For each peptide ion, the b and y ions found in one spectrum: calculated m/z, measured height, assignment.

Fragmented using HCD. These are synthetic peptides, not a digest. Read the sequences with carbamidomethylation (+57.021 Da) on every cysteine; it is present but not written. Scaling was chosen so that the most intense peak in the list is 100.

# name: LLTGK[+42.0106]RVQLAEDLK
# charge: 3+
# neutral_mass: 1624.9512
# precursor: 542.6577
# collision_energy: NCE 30
m/z (Th) | relative abundance | Ion
147.113 | 4 | y(1)
227.175 | 9 | b(2)
260.197 | 14 | y(2)
375.224 | 2 | y(3)
536.311 | 1 | y(9)^2
575.304 | 2 | y(5)
621.364 | 2 | y(10)^2
649.875 | 16 | y(11)^2
688.388 | 2 | y(6)
700.399 | 100 | y(12)^2
756.941 | 16 | y(13)^2
END

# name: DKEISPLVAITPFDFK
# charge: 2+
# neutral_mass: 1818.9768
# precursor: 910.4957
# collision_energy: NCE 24
m/z (Th) | relative abundance | Ion
244.129 | 17 | b(2)
294.181 | 33 | y(2)
373.172 | 33 | b(3)
486.256 | 50 | b(4)
573.288 | 50 | b(5)
653.329 | 42 | y(5)
754.377 | 33 | y(6)
852.982 | 17 | y(15)^2
867.461 | 17 | y(7)
882.493 | 25 | b(8)
938.498 | 50 | y(8)
953.530 | 8 | b(9)
1037.567 | 17 | y(9)
1066.614 | 25 | b(10)
1167.662 | 17 | b(11)
1247.703 | 100 | y(11)
1334.735 | 83 | y(12)
1447.820 | 25 | y(13)
1526.810 | 17 | b(14)
1576.862 | 17 | y(14)
END

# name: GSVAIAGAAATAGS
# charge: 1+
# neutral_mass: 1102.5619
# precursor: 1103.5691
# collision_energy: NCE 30
m/z (Th) | relative abundance | Ion
315.166 | 100 | b(4)
428.250 | 30 | b(5)
499.287 | 35 | b(6)
556.309 | 28 | b(7)
627.346 | 54 | b(8)
698.383 | 70 | b(9)
769.420 | 21 | b(10)
END

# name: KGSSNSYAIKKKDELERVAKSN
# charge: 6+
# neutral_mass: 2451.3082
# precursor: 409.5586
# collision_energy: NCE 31
m/z (Th) | relative abundance | Ion
133.061 | 34 | y(1)
137.081 | 7 | b(3)^2
186.124 | 34 | b(2)
220.093 | 19 | y(2)
273.156 | 22 | b(3)
337.701 | 9 | y(6)^2
348.188 | 10 | y(3)
360.188 | 26 | b(4)
402.222 | 10 | y(7)^2
458.764 | 16 | y(8)^2
472.932 | 10 | y(12)^3
515.630 | 57 | y(13)^3
523.285 | 19 | y(9)^2
553.325 | 36 | y(14)^3
577.004 | 100 | y(15)^3
580.799 | 22 | y(10)^2
631.358 | 10 | y(16)^3
644.846 | 28 | y(11)^2
660.369 | 7 | y(17)^3
708.894 | 41 | y(12)^2
772.941 | 12 | y(13)^2
END

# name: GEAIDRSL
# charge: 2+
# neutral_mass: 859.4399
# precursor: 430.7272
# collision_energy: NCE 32
m/z (Th) | relative abundance | Ion
132.102 | 2 | y(1)
187.071 | 60 | b(2)
219.134 | 3 | y(2)
258.108 | 16 | b(3)
302.177 | 2 | y(5)^2
365.180 | 2 | b(7)^2
375.235 | 21 | y(3)
490.262 | 74 | y(4)
603.346 | 53 | y(5)
642.321 | 1 | b(6)
674.383 | 100 | y(6)
729.353 | 2 | b(7)
END

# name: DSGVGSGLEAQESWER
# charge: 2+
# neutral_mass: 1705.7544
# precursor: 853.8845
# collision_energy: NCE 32
m/z (Th) | relative abundance | Ion
175.119 | 23 | y(1)
203.066 | 7 | b(2)
260.088 | 37 | b(3)
304.162 | 11 | y(2)
359.156 | 14 | b(4)
416.178 | 8 | b(5)
490.241 | 12 | y(3)
503.210 | 4 | b(6)
560.231 | 5 | b(7)
574.273 | 2 | y(9)^2
577.273 | 35 | y(4)
673.315 | 4 | b(8)
674.810 | 1 | y(12)^2
706.315 | 27 | y(5)
724.344 | 2 | y(13)^2
802.358 | 4 | b(9)
834.374 | 33 | y(6)
873.395 | 1 | b(10)
905.411 | 65 | y(7)
1034.454 | 69 | y(8)
1147.538 | 18 | y(9)
1204.559 | 49 | y(10)
1291.591 | 32 | y(11)
1348.613 | 100 | y(12)
1447.681 | 2 | y(13)
1504.703 | 1 | y(14)
END